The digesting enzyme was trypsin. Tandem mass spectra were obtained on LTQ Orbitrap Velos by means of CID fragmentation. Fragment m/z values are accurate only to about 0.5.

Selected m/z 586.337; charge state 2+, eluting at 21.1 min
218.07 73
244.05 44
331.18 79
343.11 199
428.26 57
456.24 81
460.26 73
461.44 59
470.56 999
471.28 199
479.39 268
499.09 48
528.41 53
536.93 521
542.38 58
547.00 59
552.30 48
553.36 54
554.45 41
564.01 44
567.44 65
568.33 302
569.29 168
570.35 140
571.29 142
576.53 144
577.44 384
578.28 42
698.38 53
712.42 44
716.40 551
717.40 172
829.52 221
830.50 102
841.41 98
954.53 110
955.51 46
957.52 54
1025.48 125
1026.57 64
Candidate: VDQIKQEIAK
Posterior probability: 0.99
Formula: C51H90N14O17; Monoisotopic mass: 1170.6608 Da; Matched intensity: 58%; Bonds covered: 8 of 9; Observed mass: 1170.659 Da; Stretches of unproven order: K5-Q6
Marked peaks:
| m/z | ion |
|---|---|
| 218.07 | y2 |
| 331.18 | y3 |
| 343.11 | b3 |
| 428.26 | a4 |
| 456.24 | b4 |
| 460.26 | y4 |
| 479.39 | y8^2 |
| 536.93 | y9^2 |
| 571.29 | y5-17 |
| 577.44 | parent-18^2 |
| 698.38 | y6-18 |
| 712.42 | b6 |
| 716.40 | y6 |
| 717.40 | y6 iso1 |
| 829.52 | y7 |
| 830.50 | y7 iso1 |
| 841.41 | b7 |
| 954.53 | b8 |
| 955.51 | b8 iso1 |
| 957.52 | y8 |
| 1025.48 | b9 |
| 1026.57 | b9 iso1 |